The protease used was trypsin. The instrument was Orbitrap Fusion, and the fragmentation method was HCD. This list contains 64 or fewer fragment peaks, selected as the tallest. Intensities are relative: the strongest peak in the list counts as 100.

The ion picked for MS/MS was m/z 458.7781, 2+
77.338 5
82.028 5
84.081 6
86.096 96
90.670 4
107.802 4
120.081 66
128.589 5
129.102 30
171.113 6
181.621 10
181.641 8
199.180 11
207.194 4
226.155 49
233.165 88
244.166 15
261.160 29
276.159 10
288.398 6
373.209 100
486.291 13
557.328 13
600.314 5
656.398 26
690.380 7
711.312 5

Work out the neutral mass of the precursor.
Mass (neutral) 915.542 Da, computed as (m/z − 1.00728) × 2.

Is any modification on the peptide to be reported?
Negative.

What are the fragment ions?
373.209 = y3+, 86.096 = imm. L/I, 233.165 = a2+, 120.081 = imm. F, 226.155 = PK internal, 261.160 = b2+, 656.398 = y6+, 557.328 = y5+, 486.291 = y4+, 276.159 = y2+, 171.113 = VA internal, 84.081 = imm. K-NH3

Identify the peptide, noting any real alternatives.
FIVALPKE - 99%

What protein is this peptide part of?
At5g02890 (At5g02890, Q9LYZ6), residues 346 to 353; the same sequence is also encoded elsewhere (other genes: 2).

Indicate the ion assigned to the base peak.
The identity of the m/z 373.209 peak is y3+: the last 3 residues (PKE), charge 1+.

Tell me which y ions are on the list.
y2, y3, y4, y5 and y6.

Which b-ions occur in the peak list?
b2.